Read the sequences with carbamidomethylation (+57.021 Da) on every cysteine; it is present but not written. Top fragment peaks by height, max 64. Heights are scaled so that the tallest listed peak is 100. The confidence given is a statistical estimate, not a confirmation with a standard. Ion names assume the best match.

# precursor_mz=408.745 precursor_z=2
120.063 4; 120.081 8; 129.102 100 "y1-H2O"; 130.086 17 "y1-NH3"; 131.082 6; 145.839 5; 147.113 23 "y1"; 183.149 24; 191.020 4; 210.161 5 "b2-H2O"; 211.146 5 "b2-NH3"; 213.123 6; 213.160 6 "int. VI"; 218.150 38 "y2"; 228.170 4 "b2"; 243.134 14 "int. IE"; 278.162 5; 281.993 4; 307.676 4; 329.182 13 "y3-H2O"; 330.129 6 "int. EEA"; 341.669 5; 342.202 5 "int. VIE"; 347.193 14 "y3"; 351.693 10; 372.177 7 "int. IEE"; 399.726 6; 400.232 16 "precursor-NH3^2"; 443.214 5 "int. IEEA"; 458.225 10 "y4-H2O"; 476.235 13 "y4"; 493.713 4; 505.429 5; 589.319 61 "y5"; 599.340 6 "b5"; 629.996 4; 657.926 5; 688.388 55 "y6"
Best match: KVIEEAK (0.90)
Mods: none | Molecular formula: C36H65N9O12 | Calculated monoisotopic mass: 815.4753 Da | Explained intensity: 79% | Backbone bonds with an ion: 6 of 6

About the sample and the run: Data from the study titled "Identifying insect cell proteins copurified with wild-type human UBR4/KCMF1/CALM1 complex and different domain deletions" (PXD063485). The sample was taken from Trichoplusia ni. Sample conditions: strain: High Five cells; material: purified recombinant human UBR4/KCMF1/CALM1 complex with copurified insect proteins; extract: HisTrap affinity and size-exclusion purification. The protein sample was treated with trypsin for digestion. MS instrument: Orbitrap Exploris 480 | fragmentation: HCD.